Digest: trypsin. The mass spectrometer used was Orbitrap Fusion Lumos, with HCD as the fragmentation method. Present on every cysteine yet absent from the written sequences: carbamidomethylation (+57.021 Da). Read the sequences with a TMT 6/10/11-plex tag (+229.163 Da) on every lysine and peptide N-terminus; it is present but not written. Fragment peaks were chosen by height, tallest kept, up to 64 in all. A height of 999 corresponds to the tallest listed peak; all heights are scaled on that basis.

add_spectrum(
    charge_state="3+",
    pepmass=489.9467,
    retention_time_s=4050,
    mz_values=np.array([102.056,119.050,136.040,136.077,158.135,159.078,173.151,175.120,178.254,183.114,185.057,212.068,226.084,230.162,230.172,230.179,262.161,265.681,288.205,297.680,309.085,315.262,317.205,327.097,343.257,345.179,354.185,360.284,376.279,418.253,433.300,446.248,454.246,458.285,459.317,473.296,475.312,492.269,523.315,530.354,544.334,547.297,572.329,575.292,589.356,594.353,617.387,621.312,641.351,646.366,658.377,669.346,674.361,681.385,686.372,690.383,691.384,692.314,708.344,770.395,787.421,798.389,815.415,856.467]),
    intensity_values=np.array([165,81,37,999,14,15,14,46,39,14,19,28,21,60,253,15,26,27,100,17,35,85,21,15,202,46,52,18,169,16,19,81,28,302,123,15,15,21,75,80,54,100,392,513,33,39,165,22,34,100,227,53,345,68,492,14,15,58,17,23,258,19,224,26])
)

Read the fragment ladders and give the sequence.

The 3+ precursor ion, m/z 489.9467, has neutral mass 1466.818 Da.

y ions, from the C-terminus, starting at water plus a proton (19.018):
y1 376.279: +357.261 = K(+229.16)
y2 523.315: +147.036 = M(+15.99)
y3 594.353: +71.038 = A
y4 681.385: +87.032 = S
Difference between MH+ and the last y ion: 786.44 = a gap, left open

Take a proton (1.007) as the start and read the b series from the N-terminus:
b1 317.205: +316.198 = S with the terminal +229.16
b2 446.248: +129.043 = E
b3 575.292: +129.044 = E
b4 674.361: +99.069 = V

From b 674.361, y 681.385 and the neutral mass: 113.09 = L/I

SEEVISAM[Oxidation]K is the matched peptide, and its calculated mass is 1466.806 Da. The steps do not tell L from I, so the letters chosen there are not shown by the ladders.

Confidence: 99%
Identified fragments: imm E 102.06, y2-CH4SO 2+ 230.16, tag ion 230.17, y2 2+ 262.16, y3-CH4SO 2+ 265.68, y3 2+ 297.68, b1 317.21, y1 376.28, a2 418.25, b2 446.25, y2-CH4SO 459.32, y2 523.32, y3-CH4SO 530.35, a3 547.30, b3 575.29, y3 594.35, y4-CH4SO 617.39, a4 646.37, b4 674.36, y4 681.39, b6-H2O 856.47